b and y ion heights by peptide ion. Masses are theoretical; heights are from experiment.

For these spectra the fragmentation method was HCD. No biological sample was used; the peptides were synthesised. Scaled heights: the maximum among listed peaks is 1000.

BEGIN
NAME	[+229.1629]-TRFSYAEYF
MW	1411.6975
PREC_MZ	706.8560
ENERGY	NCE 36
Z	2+
# Peak m/z,INTENSITY,label
542.785,1000,b7(2+)
1084.562,650,b7
478.264,220,b6(2+)
166.086,190,y1
329.150,190,y2
624.317,180,b8(2+)
955.520,180,b6
884.483,130,b5
442.745,100,b5(2+)
361.213,50,b4(2+)
721.419,40,b4
1082.494,40,y8
1247.626,40,b8
487.319,30,b2
331.218,10,b1
END

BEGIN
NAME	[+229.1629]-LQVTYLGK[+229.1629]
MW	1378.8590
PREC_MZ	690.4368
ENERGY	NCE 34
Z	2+
# Peak m/z,INTENSITY,label
471.313,1000,b2
343.254,900,b1
433.297,830,y2
810.492,560,y5
570.381,520,b3
546.381,450,y3
709.445,420,y4
671.429,390,b4
376.276,270,y1
909.561,250,y6
1037.619,250,y7
834.492,240,b5
947.576,190,b6
1004.598,60,b7
END

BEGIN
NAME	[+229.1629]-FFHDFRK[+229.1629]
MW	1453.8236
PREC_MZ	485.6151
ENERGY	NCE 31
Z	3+
# Peak m/z,INTENSITY,label
340.226,1000,y3(2+)
776.393,400,b4
376.276,50,y1
524.307,50,b2
377.239,30,b1
388.700,20,b4(2+)
539.803,20,y6(2+)
661.366,20,b3
540.285,10,b6(2+)
END

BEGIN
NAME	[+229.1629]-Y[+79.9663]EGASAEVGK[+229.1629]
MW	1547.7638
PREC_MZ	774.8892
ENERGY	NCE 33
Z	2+
# Peak m/z,INTENSITY,label
433.297,1000,y2
532.366,690,y3
602.242,520,b2
1017.413,510,b7
473.200,490,b1
947.536,450,y8
819.477,410,y6
376.276,390,y1
730.301,380,b4
1116.481,360,b8
661.408,330,y4
732.445,300,y5
1076.578,250,y9
659.264,210,b3
888.370,170,b6
890.514,150,y7
817.333,130,b5
1173.503,110,b9
END

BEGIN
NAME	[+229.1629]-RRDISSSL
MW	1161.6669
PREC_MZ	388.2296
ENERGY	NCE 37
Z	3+
# Peak m/z,INTENSITY,label
132.102,1000,y1
329.203,700,b3(2+)
271.690,300,b2(2+)
429.261,286,b5(2+)
472.777,257,b6(2+)
219.134,243,y2
386.271,157,b1
385.745,114,b4(2+)
516.293,86,b7(2+)
END

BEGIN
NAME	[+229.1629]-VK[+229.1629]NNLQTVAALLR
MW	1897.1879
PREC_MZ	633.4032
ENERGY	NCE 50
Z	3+
# Peak m/z,INTENSITY,label
175.119,1000,y1
457.795,670,b4(2+)
578.366,470,b6(2+)
329.239,300,b1
628.890,280,b7(2+)
400.773,230,b3(2+)
514.337,230,b5(2+)
543.361,170,y5
472.324,160,y4
642.430,150,y6
401.287,140,y3
743.477,140,y7
288.203,130,y2
871.536,120,y8
343.752,100,b2(2+)
678.424,60,b8(2+)
914.582,50,b4
1027.666,40,b5
713.943,30,b9(2+)
800.539,30,b3
984.620,30,y9
END

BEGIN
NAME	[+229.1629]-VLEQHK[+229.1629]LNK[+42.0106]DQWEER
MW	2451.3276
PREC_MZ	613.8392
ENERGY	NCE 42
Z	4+
# Peak m/z,INTENSITY,label
699.424,1000,b4
571.365,850,b3
304.162,540,y2
175.119,510,y1
442.323,470,b2
329.239,440,b1
398.585,410,b6(3+)
747.342,390,y5
597.374,310,b6(2+)
619.283,310,y4
418.745,270,b5(2+)
433.204,240,y3
569.338,220,b10(3+)
862.369,220,y6
710.937,180,b8(2+)
853.504,180,b10(2+)
808.933,140,y10(2+)
653.916,120,b7(2+)
1146.517,120,y8
1032.474,110,y7
474.294,100,b8(3+)
436.280,90,b7(3+)
530.996,90,b9(3+)
1259.601,80,y9
836.483,70,b5
877.463,40,y11(2+)
612.024,20,b11(3+)
795.990,20,b9(2+)
917.533,20,b11(2+)
END

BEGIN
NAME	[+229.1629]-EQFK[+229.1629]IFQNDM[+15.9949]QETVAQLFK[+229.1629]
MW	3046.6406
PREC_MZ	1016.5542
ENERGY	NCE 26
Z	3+
# Peak m/z,INTENSITY,label
804.943,1000,b9(2+)
835.524,750,y5
1007.011,500,b12(2+)
523.344,480,y2
1107.069,360,b14(2+)
376.276,350,y1
1035.640,340,y7
636.428,320,y3
1057.535,310,b13(2+)
1142.588,300,b15(2+)
764.487,270,y4
1206.617,260,b16(2+)
690.408,240,b7(2+)
878.461,240,b10(2+)
626.379,220,b6(2+)
934.592,190,y6
942.490,190,b11(2+)
1263.159,190,b17(2+)
747.429,150,b8(2+)
552.845,140,b5(2+)
359.213,120,b1
1164.683,120,y8
496.302,110,b4(2+)
1104.682,100,b5
END

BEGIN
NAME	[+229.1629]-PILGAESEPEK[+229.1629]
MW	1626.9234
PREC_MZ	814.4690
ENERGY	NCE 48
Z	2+
# Peak m/z,INTENSITY,label
440.307,1000,b2
376.276,700,y1
602.371,620,y3
610.413,410,b4
553.391,330,b3
327.223,210,b1
681.450,160,b5
810.492,140,b6
505.318,120,y2
897.524,60,b7
818.446,40,y5
731.414,30,y4
1026.567,30,b8
1188.631,10,y9
END

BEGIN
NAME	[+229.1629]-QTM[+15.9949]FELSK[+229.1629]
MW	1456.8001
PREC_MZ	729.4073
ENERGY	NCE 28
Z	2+
# Peak m/z,INTENSITY,label
358.229,1000,b1
576.392,590,y3
463.308,500,y2
376.276,370,y1
459.276,360,b2
705.434,360,y4
852.503,280,y5
1100.586,260,y7
882.423,220,b5
606.312,190,b3
753.380,140,b4
995.507,100,b6
999.538,90,y6
1082.539,90,b7
END

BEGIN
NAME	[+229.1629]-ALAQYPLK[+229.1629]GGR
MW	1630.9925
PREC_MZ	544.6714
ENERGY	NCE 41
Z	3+
# Peak m/z,INTENSITY,label
613.387,1000,b4
485.328,840,b3
414.291,610,b2
856.557,590,y6
301.207,540,b1
776.450,310,b5
175.119,260,y1
428.782,260,y6(2+)
1019.620,200,y7
666.404,180,y10(2+)
609.861,170,y9(2+)
729.448,140,b10(2+)
289.162,130,y3
510.314,110,y7(2+)
1218.716,110,y9
1147.678,90,y8
574.343,70,y8(2+)
646.420,70,y4
759.504,70,y5
232.140,40,y2
323.714,40,y4(2+)
986.587,40,b7
672.426,30,b8(2+)
145.085,20,y3(2+)
700.937,20,b9(2+)
873.503,20,b6
1331.800,20,y10
380.256,10,y5(2+)
END

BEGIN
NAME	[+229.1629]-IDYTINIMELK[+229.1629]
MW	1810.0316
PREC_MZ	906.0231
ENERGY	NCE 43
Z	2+
# Peak m/z,INTENSITY,label
458.281,1000,b2
722.392,410,b4
376.276,360,y1
949.519,360,b6
621.345,300,b3
489.360,270,y2
343.254,250,b1
835.476,180,b5
749.443,150,y4
618.402,140,y3
1062.603,90,b7
976.570,80,y6
862.527,70,y5
1193.644,40,b8
1322.686,40,b9
1353.765,40,y9
1089.654,20,y7
1190.702,20,y8
END